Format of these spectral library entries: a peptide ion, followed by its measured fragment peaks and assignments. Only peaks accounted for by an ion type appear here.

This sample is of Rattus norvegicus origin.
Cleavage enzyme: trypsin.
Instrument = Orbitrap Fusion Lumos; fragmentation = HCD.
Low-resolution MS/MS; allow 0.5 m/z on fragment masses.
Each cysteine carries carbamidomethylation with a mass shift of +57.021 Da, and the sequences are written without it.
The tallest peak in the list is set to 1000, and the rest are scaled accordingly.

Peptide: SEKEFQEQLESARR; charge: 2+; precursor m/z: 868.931
175.06, 1000 y1
189.11, 106 a2
385.25, 490 y3-NH3
386.25, 154 y3-NH3 isotope
402.26, 116 y3
456.31, 182 b4-H2O
472.28, 174 y4-NH3
474.20, 410 b4
475.17, 108 b4 isotope
489.24, 319 y4
601.24, 115 y5-NH3
618.32, 104 y5
621.29, 105 b5
714.34, 144 y6-NH3
749.39, 131 b6
761.03, 288 y12(2+)
971.45, 189 y8-NH3
1099.56, 198 y9-NH3
Estimated confidence: almost certain, 99%

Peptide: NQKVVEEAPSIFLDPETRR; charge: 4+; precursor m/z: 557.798
120.08, 141 immonium F
157.04, 1000 y1-H2O
175.16, 232 y1
215.11, 136 a2
243.11, 228 b2
329.81, 884 y5(2+)
354.29, 92 b3-NH3
432.27, 83 y3
470.28, 184 b4
517.48, 297 y8(2+)
573.86, 136 y9(2+)
617.51, 347 y10(2+)
641.30, 156 y5-NH3
658.33, 449 y5
659.26, 145 y5 isotope
666.04, 548 y11(2+)
698.43, 87 b6
701.48, 82 y12(2+)
766.15, 83 y13(2+)
827.39, 91 b7
Estimated confidence: almost certain, 99%